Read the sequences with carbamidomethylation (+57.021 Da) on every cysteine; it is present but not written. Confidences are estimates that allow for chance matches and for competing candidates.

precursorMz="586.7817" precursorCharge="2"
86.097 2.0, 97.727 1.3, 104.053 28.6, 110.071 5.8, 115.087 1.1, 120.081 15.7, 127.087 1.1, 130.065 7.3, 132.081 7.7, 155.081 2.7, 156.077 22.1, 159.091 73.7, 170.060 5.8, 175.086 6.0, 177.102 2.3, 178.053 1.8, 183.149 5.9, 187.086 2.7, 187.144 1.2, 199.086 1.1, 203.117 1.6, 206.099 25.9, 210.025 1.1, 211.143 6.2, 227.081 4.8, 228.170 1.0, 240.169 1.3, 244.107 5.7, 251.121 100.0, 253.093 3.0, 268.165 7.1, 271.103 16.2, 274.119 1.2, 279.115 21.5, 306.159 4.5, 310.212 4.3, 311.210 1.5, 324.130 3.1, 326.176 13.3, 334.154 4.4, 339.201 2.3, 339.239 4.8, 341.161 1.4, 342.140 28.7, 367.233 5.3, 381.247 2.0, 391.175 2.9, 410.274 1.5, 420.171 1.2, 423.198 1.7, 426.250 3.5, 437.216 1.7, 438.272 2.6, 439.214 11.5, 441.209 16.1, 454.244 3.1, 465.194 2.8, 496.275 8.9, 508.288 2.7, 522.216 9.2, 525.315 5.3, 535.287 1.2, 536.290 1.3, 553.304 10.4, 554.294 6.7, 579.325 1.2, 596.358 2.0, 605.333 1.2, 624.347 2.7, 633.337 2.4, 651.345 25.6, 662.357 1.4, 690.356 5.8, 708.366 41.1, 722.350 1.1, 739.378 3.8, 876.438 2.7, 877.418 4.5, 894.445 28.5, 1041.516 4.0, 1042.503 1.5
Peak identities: y1 at 156.077, y2 at 271.103, y3 at 342.140, y4 at 441.209, y5 at 554.294, y6 at 651.345, y6^2 at 326.176, y7 at 708.366, y8 at 894.445, y9 at 1041.516, b2 at 279.115, b3 at 465.194, b4 at 522.216, y2-H2O at 253.093, y3-H2O at 324.130, y4-H2O at 423.198, y6-H2O at 633.337, y7-H2O at 690.356, y8-H2O at 876.438, a2 at 251.121, GP-CO internal at 127.087, GP internal at 155.081, PL-CO internal at 183.149, PL internal at 211.143, WG internal at 244.107, GPL internal at 268.165, FW-CO internal at 306.159, PLV internal at 310.212, FW internal at 334.154, WGP internal at 341.161, GPLV internal at 367.233, PLVA internal at 381.247, FWG internal at 391.175, WGPL internal at 454.244, PLVAD internal at 496.275, imm(L/I) at 86.097, imm(M) at 104.053, imm(H) at 110.071, imm(F) at 120.081, imm(W) at 159.091
Potential peptides:
- MFWGPLVADH	0.99
Modifications: none | Calculated monoisotopic mass: 1171.5485 Da | Error: +0.3 ppm | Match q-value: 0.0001 | From protein: Sarcoplasmic calcium-binding protein, isoform C (CBP, M9PHB8) | Organism: Drosophila melanogaster | Neutral mass: 1171.549 Da | Residues the ladder does not order: none

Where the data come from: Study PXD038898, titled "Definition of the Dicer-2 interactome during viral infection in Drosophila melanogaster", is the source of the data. The sample is from Drosophila melanogaster. Sample conditions: material: whole adult flies; extract: anti-GFP immunoprecipitate. The protease here was trypsin. MS instrument: Q Exactive.